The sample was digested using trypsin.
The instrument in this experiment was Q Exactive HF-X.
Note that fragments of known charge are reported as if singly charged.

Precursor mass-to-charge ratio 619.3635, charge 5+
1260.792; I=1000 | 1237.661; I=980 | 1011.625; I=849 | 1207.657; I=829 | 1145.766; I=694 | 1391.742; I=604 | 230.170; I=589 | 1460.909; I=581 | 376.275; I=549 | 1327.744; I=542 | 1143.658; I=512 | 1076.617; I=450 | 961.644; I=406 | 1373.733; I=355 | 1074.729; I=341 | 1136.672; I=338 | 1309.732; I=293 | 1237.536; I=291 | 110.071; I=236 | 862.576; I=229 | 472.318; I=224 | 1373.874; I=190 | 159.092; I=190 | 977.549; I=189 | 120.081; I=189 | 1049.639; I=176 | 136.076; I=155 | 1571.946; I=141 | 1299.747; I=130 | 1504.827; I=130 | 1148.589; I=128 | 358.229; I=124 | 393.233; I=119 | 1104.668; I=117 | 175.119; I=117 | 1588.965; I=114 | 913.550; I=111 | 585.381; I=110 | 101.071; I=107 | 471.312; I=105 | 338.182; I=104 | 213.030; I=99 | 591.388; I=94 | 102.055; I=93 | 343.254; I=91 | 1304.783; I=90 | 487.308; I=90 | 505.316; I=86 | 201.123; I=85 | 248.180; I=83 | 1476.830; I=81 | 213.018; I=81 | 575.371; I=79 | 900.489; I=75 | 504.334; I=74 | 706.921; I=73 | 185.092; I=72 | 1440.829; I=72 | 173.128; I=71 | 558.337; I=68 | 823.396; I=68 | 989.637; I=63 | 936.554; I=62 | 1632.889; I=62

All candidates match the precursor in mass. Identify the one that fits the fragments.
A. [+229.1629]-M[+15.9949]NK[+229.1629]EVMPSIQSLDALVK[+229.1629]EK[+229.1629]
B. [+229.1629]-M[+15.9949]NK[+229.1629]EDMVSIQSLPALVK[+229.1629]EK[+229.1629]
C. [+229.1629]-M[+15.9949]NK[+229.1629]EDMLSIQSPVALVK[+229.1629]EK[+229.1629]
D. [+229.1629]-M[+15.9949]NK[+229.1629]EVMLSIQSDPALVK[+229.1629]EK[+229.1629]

A. Compare the matched b and y ions: 16 for A, 7 for B, 7 for C and 9 for D.

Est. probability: 0.99
Fragment annotation:
1260.79,y7
1207.66,b6
1145.77,y6
1391.74,b8
230.17,whole tag
1460.91,y9
376.28,y1
1327.74,b8-CH4SO
1143.66,b6-CH4SO
1076.62,b5
961.64,y4
1373.73,b8-H2O
1074.73,y5
862.58,y3
472.32,y4-H2O++
1373.87,y8
977.55,b4
1571.95,y10-NH3
1504.83,b9
1588.97,y10
913.55,b4-CH4SO
101.07,imm Q
102.06,imm E
487.31,y2-H2O
505.32,y2
201.12,int SI
1476.83,a9
185.09,int PS
1440.83,b9-CH4SO
173.13,int SI-CO
1632.89,b10